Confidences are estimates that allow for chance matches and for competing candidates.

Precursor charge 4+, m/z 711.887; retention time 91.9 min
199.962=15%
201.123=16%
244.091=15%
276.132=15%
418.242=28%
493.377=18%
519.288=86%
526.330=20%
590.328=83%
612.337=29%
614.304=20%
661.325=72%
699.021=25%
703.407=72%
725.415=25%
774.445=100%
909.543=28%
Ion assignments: 418.242 y4; 519.288 y5 +T; 590.328 y6 +A; 703.407 y7 +L; 774.445 y8 +A; 612.337 b6; 725.415 b7 +L; 909.543 b9 +LA; 244.091 int. QD; 276.132 int. FQ
Proposed sequence: IAAQDLLLAVATDFQNESAVALATAATR, high
Chemical formula: C124H206N34O42
Calculated mass: 2843.5029 Da
Matched intensity: 72%
Bond coverage: 8 of 27
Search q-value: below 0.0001
Precursor neutral mass: 2843.519 Da

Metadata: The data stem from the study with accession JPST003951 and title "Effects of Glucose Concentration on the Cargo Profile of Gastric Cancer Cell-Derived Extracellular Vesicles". Organism: Mus musculus. Digest: trypsin. Mass spectrometer used: Q Exactive.